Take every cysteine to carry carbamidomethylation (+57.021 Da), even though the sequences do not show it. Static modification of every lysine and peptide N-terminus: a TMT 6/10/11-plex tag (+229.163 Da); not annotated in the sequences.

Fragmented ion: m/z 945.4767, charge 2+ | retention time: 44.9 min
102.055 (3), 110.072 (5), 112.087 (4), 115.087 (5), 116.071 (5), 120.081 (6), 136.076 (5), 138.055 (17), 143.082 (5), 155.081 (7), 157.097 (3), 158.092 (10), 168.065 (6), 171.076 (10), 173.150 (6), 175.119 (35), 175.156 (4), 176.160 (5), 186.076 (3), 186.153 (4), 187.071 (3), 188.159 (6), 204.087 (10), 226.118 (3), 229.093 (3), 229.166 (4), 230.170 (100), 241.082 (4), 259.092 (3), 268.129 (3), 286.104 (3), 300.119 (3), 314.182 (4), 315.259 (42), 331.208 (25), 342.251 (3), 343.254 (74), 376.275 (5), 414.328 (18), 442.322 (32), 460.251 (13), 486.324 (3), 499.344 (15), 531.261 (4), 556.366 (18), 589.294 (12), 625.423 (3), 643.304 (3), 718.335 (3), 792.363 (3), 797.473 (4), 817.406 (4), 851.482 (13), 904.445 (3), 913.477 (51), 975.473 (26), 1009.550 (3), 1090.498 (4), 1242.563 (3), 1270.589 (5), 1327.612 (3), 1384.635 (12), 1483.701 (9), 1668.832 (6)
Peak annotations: intact tag at 230.170, b1 at 343.254, precursor-CH4SO(2+) at 913.477, a1 at 315.259, y1 at 175.119, b2 at 442.322, y9 at 975.473, y3 at 331.208, a2 at 414.328, b4 at 556.366, b3 at 499.344, y4 at 460.251, b7-CH4SO at 851.482, y14-CH4SO at 1384.635, y5 at 589.294, y1-NH3 at 158.092, y15-CH4SO at 1483.701, int. GP at 155.081, y12-CH4SO at 1270.589, y10 at 1090.498, immonium R-NH3 at 112.087, y3-NH3 at 314.182, y7 at 817.406, int. EE-H2O at 241.082, b9-CH4SO at 1009.550, y13-CH4SO at 1327.612, int. VG at 157.097, y8 at 904.445, y6 at 718.335, int. DA at 187.071, int. EE at 259.092, immonium E at 102.055
Possible peptides:
1. LVGGPM[Oxidation]DASVEEEGVR (99%)
Modifications: oxidation on M6
Calculated monoisotopic mass: 1888.9403 Da
Matched intensity: 78%
Bond coverage: 13 of 15
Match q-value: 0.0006
Species: Homo sapiens
Precursor neutral mass: 1888.939 Da
Order not fixed by the main ion series: P5-M6, G14-V15

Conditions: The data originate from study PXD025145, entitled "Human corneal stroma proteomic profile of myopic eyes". The material is from Homo sapiens. The peptides result from digestion with trypsin. Mass spectrometer Q Exactive, fragmentation HCD.